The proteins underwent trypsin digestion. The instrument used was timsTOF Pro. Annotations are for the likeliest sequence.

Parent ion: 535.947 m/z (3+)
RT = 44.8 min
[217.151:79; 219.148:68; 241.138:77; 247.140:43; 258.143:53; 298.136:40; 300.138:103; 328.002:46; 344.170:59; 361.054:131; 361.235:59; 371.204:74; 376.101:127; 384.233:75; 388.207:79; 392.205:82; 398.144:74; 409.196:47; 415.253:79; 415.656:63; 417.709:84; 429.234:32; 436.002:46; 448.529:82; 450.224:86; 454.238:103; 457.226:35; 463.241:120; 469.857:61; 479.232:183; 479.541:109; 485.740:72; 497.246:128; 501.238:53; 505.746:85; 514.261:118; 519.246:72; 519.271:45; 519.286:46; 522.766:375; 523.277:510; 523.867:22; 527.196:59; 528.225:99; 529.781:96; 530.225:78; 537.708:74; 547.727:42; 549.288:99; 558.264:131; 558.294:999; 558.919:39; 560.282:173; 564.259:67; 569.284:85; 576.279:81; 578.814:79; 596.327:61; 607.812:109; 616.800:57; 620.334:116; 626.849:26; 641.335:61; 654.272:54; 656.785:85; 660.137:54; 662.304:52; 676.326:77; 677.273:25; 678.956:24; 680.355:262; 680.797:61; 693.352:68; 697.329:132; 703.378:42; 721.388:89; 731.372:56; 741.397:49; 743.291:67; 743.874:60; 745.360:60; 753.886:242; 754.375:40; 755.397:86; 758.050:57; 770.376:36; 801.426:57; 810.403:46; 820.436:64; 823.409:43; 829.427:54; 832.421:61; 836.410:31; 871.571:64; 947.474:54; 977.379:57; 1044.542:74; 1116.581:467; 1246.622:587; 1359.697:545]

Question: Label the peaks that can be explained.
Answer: 558.294 y9^2 | 1246.622 y10 | 1359.697 y11 | 522.766 y8^2 | 680.355 y11^2 | 753.886 y12^2 | 560.282 y4 | 697.329 y5 | 463.241 int FLMA | 514.261 y8-NH3^2 | 300.138 int MAP | 549.288 y9-H2O^2 | 417.709 y6^2 | 388.207 int IHH | 1044.542 y8 | 219.148 a2 | 745.360 y12-NH3^2 | 947.474 y7 | 258.143 y2-H2O | 409.196 y6-NH3^2 | 247.140 b2

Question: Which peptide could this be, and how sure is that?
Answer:
1. VFLMAPIHHHFEK - 99%

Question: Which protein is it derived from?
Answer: Phospho-N-acetylmuramoyl-pentapeptide-transferase (mraY, B8H097), residues 328 to 340.

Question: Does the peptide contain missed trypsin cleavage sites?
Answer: It has none.

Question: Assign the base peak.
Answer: m/z 558.294 is assigned as y9^2, that is, the last 9 residues (APIHHHFEK), charge 2+.